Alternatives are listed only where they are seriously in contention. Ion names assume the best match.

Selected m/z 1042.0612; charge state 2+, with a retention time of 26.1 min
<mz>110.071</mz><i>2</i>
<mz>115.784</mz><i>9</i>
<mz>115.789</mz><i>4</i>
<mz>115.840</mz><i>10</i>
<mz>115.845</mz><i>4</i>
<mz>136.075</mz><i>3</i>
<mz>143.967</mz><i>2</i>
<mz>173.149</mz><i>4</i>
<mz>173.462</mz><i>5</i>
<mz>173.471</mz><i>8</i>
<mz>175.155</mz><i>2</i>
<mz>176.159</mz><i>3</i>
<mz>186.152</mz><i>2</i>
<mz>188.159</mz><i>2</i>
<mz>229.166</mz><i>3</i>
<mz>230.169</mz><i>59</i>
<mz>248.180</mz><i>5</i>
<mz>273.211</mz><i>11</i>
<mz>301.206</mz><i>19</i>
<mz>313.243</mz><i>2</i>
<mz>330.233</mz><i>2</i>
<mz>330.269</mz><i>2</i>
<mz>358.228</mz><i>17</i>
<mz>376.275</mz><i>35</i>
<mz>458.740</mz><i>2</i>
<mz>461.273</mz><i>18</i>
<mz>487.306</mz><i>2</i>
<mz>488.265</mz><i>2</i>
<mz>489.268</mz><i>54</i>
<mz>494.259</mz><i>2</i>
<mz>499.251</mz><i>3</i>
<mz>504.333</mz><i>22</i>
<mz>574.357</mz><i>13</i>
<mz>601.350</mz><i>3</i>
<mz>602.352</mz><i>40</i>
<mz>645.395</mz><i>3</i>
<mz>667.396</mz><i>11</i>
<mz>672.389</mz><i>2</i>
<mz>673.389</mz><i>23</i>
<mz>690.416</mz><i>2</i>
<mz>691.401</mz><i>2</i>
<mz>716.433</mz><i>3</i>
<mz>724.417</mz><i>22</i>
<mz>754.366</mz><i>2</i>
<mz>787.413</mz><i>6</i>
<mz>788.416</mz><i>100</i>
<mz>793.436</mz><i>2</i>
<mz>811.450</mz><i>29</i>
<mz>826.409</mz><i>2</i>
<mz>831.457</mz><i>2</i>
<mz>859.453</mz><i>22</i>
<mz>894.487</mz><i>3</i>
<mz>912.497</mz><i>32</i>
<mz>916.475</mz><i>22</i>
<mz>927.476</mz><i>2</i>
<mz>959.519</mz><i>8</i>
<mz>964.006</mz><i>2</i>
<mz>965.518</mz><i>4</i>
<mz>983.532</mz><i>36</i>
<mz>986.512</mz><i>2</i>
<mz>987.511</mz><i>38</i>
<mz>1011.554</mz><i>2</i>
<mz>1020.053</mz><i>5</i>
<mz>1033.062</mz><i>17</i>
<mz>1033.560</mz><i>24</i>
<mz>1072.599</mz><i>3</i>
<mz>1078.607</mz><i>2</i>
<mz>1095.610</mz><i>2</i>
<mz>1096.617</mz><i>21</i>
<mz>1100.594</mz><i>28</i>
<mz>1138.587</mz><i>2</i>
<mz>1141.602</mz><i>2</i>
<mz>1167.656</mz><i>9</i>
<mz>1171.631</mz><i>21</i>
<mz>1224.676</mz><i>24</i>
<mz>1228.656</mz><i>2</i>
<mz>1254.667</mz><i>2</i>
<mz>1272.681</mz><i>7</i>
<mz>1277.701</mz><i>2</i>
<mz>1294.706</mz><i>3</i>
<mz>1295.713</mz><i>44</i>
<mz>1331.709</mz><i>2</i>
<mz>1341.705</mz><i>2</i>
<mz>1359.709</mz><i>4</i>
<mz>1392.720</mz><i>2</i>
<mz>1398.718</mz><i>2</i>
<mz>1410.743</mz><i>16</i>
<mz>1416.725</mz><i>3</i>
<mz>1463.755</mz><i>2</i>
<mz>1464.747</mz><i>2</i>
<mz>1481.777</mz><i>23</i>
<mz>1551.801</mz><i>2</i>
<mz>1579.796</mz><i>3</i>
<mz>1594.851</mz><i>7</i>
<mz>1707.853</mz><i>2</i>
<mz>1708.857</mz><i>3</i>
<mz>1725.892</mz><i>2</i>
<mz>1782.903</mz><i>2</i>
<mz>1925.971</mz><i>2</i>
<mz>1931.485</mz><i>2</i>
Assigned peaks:
| m/z | ion |
|---|---|
| 376.28 | y1+ +K(+229.16) |
| 504.33 | y2+ +Q |
| 667.40 | y3+ +Y |
| 724.42 | y4+ +G |
| 811.45 | y5+ +S |
| 912.50 | y6+ +T |
| 983.53 | y7+ +A |
| 1096.62 | y8+ +L |
| 1167.66 | y9+ +A |
| 1224.68 | y10+ +G |
| 1295.71 | y11+ +A |
| 1410.74 | y12+ +D |
| 1481.78 | y13+ +A |
| 1594.85 | y14+ +I |
| 1725.89 | y15+ +M |
| 301.21 | b1+ +(+229.16)-A |
| 358.23 | b2+ +G |
| 489.27 | b3+ +M |
| 602.35 | b4+ +I |
| 673.39 | b5+ +A |
| 788.42 | b6+ +D |
| 859.45 | b7+ +A |
| 916.48 | b8+ +G |
| 987.51 | b9+ +A |
| 1100.59 | b10+ +L |
| 1171.63 | b11+ +A |
| 1272.68 | b12+ +T |
| 1359.71 | b13+ +S |
| 1416.73 | b14+ +G |
| 1579.80 | b15+ +Y |
| 1707.85 | b16+ +Q |
| 487.31 | y2-NH3+ |
| 793.44 | y5-H2O+ |
| 894.49 | y6-H2O+ |
| 965.52 | y7-H2O+ |
| 1078.61 | y8-H2O+ |
| 1277.70 | y11-H2O+ |
| 1392.72 | y12-H2O+ |
| 1463.76 | y13-H2O+ |
| 1464.75 | y13-NH3+ |
| 1254.67 | b12-H2O+ |
| 1341.71 | b13-H2O+ |
| 1398.72 | b14-H2O+ |
| 273.21 | a1+ |
| 330.23 | a2+ |
| 461.27 | a3+ |
| 574.36 | a4+ |
| 645.40 | a5+ |
| 831.46 | a7+ |
| 959.52 | a9+ |
| 1072.60 | a10+ |
| 1331.71 | a13+ |
| 1551.80 | a15+ |
| 1033.06 | parent-H2O++ |
| 1033.56 | parent-NH3++ |
| 136.08 | Y immonium |
| 230.17 | tag ion |
| 1708.86 | b16+ isotope |
Proposed peptides:
  (+229.16)-AGMIADAGALATSGYQK(+229.16): 99%
Formula: C85[13C]8H153N21[15N]2O28S | Precursor error: -5.1 ppm | Bond coverage: 16 of 16 | Protein: Aminopeptidase (CTHT_0067310, G0SGR7) | Observed mass: 2082.108 Da

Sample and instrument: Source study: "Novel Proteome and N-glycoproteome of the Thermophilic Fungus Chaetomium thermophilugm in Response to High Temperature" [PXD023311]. The sample was sourced from Thermochaetoides thermophila. Digestion enzyme: trypsin. MS2 spectra: HCD, acquired on Q Exactive Plus.